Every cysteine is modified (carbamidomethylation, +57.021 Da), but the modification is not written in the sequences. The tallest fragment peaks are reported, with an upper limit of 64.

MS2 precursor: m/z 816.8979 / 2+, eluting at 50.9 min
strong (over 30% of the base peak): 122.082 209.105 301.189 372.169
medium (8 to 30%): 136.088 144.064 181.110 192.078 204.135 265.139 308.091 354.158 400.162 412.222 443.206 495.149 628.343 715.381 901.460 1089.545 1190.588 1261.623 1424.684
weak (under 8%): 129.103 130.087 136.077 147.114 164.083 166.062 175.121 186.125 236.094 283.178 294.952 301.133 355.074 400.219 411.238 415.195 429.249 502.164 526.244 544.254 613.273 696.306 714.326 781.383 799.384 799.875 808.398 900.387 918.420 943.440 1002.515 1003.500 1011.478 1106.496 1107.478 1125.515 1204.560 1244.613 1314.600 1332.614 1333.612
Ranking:
1. AHYATSTWSAQQPGK: 0.99
Modified residues: none
Elemental formula: C72H105N21O23
Intensity explained: 69%
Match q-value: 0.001
Peptide ends: one end was not made by the enzyme
Order not shown by the fragments: A10-Q11
Fragment ions:
129.103 → y1-H2O
130.087 → y1-NH3
136.077 → imm(Y)
147.114 → y1
181.110 → a2
186.125 → y2-H2O
204.135 → y2
209.105 → b2
283.178 → y3-H2O
301.133 → int(HY)
301.189 → y3
354.158 → b3-H2O
372.169 → b3
411.238 → y4-H2O
412.222 → y4-NH3
415.195 → int(SAQQ)
429.249 → y4
443.206 → b4
526.244 → b5-H2O
544.254 → b5
613.273 → b6-H2O
628.343 → y6
714.326 → b7-H2O
715.381 → y7
781.383 → y14 2+
901.460 → y8
918.420 → b8
1002.515 → y9
1089.545 → y10
1190.588 → y11
1204.560 → b11
1244.613 → y12-NH3
1261.623 → y12
1314.600 → b12-H2O
1332.614 → b12
1333.612 → b12 13C
1424.684 → y13

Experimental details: Organisms in this study: Ixodes scapularis and Oryctolagus cuniculus. Recorded for this sample: extract: urea protein extract, trypsin digest. Enzyme: trypsin. What were the spectra measured on? Q Exactive HF.